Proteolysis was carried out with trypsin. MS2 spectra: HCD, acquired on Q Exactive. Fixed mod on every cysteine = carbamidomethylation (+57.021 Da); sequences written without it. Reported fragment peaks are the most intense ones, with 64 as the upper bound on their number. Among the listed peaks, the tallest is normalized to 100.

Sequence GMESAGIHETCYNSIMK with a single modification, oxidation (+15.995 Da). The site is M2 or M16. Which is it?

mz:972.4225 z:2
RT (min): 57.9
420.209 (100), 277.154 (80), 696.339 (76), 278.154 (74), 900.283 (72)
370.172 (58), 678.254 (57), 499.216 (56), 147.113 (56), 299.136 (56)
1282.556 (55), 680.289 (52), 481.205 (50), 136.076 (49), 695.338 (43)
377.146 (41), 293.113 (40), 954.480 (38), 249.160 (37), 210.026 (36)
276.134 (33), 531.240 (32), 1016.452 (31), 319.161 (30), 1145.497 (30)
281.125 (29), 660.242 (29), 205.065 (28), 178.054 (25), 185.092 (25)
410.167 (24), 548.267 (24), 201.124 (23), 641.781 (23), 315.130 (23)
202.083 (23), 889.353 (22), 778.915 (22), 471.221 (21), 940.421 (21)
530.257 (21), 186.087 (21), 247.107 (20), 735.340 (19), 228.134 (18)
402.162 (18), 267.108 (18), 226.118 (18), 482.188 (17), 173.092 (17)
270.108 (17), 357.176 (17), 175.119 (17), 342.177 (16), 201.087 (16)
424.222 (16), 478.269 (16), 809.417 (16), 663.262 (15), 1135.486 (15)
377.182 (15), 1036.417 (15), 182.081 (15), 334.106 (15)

The modified residue is M2: GM(ox)ESAGIHETCYNSIMK. Looking at y2+ at 278.154, y8+ at 1016.452 and y10+ at 1282.556, the match is with M2, not with M16.

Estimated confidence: 98%
Marked peaks: Y immonium = 136.076; y1+ = 147.113; b2+ = 205.065; b3-CH4SO+ = 270.108; y2+ = 278.154; b3+ = 334.106; y4+ = 478.269; y10++ = 641.781; b8-CH4SO+ = 735.340; precursor-CH4SO++ = 940.421; y8+ = 1016.452; y9+ = 1145.497; y10+ = 1282.556